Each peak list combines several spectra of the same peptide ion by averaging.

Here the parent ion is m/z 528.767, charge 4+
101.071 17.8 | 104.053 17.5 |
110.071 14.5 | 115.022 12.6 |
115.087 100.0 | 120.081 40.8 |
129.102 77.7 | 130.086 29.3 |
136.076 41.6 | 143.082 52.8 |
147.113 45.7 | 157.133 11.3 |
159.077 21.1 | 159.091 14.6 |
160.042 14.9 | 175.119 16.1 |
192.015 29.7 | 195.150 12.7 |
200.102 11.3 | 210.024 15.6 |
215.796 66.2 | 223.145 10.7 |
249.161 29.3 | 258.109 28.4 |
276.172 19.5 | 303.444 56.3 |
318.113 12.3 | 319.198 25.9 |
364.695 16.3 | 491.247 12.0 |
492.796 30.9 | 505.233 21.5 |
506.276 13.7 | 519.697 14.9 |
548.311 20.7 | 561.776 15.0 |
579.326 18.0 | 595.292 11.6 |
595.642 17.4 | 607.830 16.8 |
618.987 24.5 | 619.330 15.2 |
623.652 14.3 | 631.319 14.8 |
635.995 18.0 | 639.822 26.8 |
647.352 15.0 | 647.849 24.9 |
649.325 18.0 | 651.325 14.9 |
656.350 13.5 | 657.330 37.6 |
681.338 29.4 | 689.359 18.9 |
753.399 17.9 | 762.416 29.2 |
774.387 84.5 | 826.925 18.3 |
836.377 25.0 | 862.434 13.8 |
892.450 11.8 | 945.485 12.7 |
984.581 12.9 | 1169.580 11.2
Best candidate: AADAMFKVGVIM[+15.9949]QDKGDTAK
Posterior probability: 99%
Mods: oxidation on M12
Chemical formula: C90H150N24O30S2
Calculated monoisotopic mass: 2111.0391 Da
Backbone bonds with an ion: 13 of 19
Source protein: Cell division coordinator CpoB (cpoB, P45955)
Protein positions: 216-235
Organism: Escherichia coli
Residues whose order the peaks leave open: G9-V10, Q13-K15, G16-D17, T18-A19
Peaks accounted for:
101.071 17.8 [immonium Q] | 104.053 17.5 [immonium M] |
110.071 14.5 [?] | 115.022 12.6 [?] |
115.087 100.0 [a(2)] | 120.081 40.8 [immonium F] |
129.102 77.7 [y(1)-H2O] | 130.086 29.3 [y(1)-NH3] |
136.076 41.6 [?] | 143.082 52.8 [b(2)] |
147.113 45.7 [y(1)] | 157.133 11.3 [?] |
159.077 21.1 [?] | 159.091 14.6 [?] |
160.042 14.9 [?] | 175.119 16.1 [?] |
192.015 29.7 [?] | 195.150 12.7 [?] |
200.102 11.3 [?] | 210.024 15.6 [?] |
215.796 66.2 [?] | 223.145 10.7 [?] |
249.161 29.3 [?] | 258.109 28.4 [b(3)] |
276.172 19.5 [?] | 303.444 56.3 [?] |
318.113 12.3 [internal DAM] | 319.198 25.9 [y(3)] |
364.695 16.3 [?] | 491.247 12.0 [y(5)] |
492.796 30.9 [?] | 505.233 21.5 [y(9)^2+] |
506.276 13.7 [internal MFKV] | 519.697 14.9 [?] |
548.311 20.7 [?] | 561.776 15.0 [y(10)^2+] |
579.326 18.0 [?] | 595.292 11.6 [?] |
595.642 17.4 [?] | 607.830 16.8 [y(12)-CH4SO^2+] |
618.987 24.5 [y(17)^3+] | 619.330 15.2 [y(17)^3+ iso1] |
623.652 14.3 [?] | 631.319 14.8 [y(12)-NH3^2+] |
635.995 18.0 [?] | 639.822 26.8 [y(12)^2+] |
647.352 15.0 [?] | 647.849 24.9 [?] |
649.325 18.0 [?] | 651.325 14.9 [?] |
656.350 13.5 [?] | 657.330 37.6 [y(18)^3+] |
681.338 29.4 [b(13)-NH3^2+] | 689.359 18.9 [y(13)^2+] |
753.399 17.9 [y(14)^2+] | 762.416 29.2 [?] |
774.387 84.5 [?] | 826.925 18.3 [y(15)^2+] |
836.377 25.0 [?] | 862.434 13.8 [y(8)] |
892.450 11.8 [y(16)^2+] | 945.485 12.7 [?] |
984.581 12.9 [?] | 1169.580 11.2 [?]

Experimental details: Sample species: Escherichia coli. Method used for fragmentation: HCD.